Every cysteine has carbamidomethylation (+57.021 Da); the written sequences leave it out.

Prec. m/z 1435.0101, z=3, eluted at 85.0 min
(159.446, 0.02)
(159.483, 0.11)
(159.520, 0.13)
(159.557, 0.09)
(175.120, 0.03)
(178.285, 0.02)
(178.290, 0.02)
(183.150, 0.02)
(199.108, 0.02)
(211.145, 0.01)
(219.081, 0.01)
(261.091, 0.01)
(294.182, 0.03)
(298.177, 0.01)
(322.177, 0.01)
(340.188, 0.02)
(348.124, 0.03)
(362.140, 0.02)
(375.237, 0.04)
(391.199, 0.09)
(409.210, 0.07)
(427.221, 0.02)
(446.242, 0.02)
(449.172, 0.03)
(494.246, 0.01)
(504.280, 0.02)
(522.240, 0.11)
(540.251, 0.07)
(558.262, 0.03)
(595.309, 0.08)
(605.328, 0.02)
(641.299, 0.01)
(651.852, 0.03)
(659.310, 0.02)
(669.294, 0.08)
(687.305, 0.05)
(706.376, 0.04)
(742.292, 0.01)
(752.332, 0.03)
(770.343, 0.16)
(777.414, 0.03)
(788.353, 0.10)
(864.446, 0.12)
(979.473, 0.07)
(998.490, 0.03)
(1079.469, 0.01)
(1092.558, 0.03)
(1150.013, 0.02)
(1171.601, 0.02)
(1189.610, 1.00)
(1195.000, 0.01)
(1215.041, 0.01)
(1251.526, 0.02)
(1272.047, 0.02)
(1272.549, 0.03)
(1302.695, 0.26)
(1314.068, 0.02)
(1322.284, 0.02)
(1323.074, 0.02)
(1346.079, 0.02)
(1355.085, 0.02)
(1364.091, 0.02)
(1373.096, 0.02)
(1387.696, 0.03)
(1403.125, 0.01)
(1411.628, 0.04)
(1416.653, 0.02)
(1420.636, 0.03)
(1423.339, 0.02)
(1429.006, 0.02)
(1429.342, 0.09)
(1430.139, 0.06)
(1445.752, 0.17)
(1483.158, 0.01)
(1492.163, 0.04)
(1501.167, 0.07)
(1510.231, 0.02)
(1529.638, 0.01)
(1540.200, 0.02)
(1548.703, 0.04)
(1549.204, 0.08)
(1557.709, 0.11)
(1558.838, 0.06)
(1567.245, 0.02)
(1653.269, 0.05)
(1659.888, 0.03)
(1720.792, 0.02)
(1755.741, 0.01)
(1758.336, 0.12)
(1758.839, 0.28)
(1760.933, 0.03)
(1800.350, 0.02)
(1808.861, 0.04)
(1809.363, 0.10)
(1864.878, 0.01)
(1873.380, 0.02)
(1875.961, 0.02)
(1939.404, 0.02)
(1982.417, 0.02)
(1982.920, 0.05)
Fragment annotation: 175.120 y1 +R, 375.237 y3 +SL, 504.280 y4 +E, 605.328 y5 +T, 706.376 y6 +T, 777.414 y7 +A, 864.446 y8 +S, 979.473 y9 +D, 1092.558 y10 +L, 1189.610 y11 +P, 595.309 y11(2+), 1302.695 y12 +L, 651.852 y12(2+), 1445.752 y13 +E[Methyl], 1558.838 y14 +L, 1659.888 y15 +T, 1760.933 y16 +T, 1875.961 y17 +D, 1387.696 y25(2+), 1567.245 y28(2+) +DED, 1653.269 y30(2+) +GD, 1758.336 y32(2+) +PI, 1808.861 y33(2+) +T, 1873.380 y34(2+) +E, 1982.417 y36(2+) +SM, 340.188 b3 +EPI, 427.221 b4 +S, 558.262 b5 +M, 687.305 b6 +E, 788.353 b7 +T, 998.490 b9 +PI, 1529.638 b14, 1150.013 b21(2+), 1272.047 b23(2+) +ED, 1373.096 b25(2+) +TT, 1501.167 b27(2+) +LE[Methyl], 1557.709 b28(2+) +L, 1171.601 y11-H2O, 1800.350 y33-NH3(2+), 1864.878 y34-NH3(2+), 322.177 b3-H2O, 409.210 b4-H2O, 540.251 b5-H2O, 669.294 b6-H2O, 770.343 b7-H2O, 1364.091 b25-H2O(2+), 1420.636 b26-H2O(2+), 1492.163 b27-H2O(2+), 1548.703 b28-H2O(2+), 199.108 a2, 659.310 a6, 1429.006 precursor-H2O(3+), 1429.342 precursor-NH3(3+), 183.150 internal-PI-CO, 211.145 internal-PI, 219.081 internal-SM, 261.091 internal-ME, 298.177 internal-PIS, 348.124 internal-SME, 362.140 internal-MET, 449.172 internal-SMET, 1272.549 b23(2+)+i, 1549.204 b28-H2O(2+)+i, 1758.839 y32(2+)+i, 1809.363 y33(2+)+i, 1982.920 y36(2+)+i
Putative peptide: EPISMETPIGDDEDSHLGDFIEDTTLE[Methyl]LPLDSATTESLR
Match confidence: 90%
PTMs: methylation on E27
Elemental formula: C183H288N44O73S
Calculated monoisotopic mass: 4301.9897 Da
Share of listed intensity explained: 79%
Bond coverage: 25 of 38
Species: Escherichia coli
Measured neutral mass: 4302.008 Da
Residues the ladder does not order: E1-I3, P8-I9, G10-D11, D12-D14, S15-I21, S37-L38

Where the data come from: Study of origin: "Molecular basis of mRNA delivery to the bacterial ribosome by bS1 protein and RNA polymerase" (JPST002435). In terms of species, the sample is from Escherichia coli. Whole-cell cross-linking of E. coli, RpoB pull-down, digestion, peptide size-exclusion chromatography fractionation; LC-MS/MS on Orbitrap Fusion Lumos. Digestion of the proteins employed trypsin. These are HCD spectra acquired on Orbitrap Fusion Lumos.